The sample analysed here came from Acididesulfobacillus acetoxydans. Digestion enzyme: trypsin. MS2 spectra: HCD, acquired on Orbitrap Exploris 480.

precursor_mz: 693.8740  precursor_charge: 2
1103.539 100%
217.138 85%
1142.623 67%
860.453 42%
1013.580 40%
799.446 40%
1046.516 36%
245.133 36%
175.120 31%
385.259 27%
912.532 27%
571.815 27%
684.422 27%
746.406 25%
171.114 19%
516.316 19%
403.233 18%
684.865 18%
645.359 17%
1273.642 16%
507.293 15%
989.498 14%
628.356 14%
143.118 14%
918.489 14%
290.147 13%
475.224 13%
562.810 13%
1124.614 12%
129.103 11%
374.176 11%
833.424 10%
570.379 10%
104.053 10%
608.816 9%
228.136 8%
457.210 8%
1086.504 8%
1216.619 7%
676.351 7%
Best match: LGLGGENTEIIDR
Certainty: 0.90
Modifications: none
Formula: C58H99N17O22
Theoretical neutral mass: 1385.7151 Da
Precursor mass error: +13.3 ppm
Bond coverage: 12 of 12
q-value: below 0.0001
From protein: Glycine--tRNA ligase beta subunit (glyS, A0A8S0VYY1)
Location: 377-389
Protein's organism: Acididesulfobacillus acetoxydans
Measured neutral mass: 1385.733 Da
Fragment assignments:
  143.118 a_2
  171.114 b_2
  175.120 y_1
  228.136 int GLG
  290.147 y_2
  403.233 y_3
  516.316 y_4
  608.816 y_11 2+
  645.359 y_5
  684.865 precursor-H2O 2+
  746.406 y_6
  860.453 y_7
  989.498 y_8
  1046.516 y_9
  1086.504 y_10-NH3
  1103.539 y_10
  1216.619 y_11
  1273.642 y_12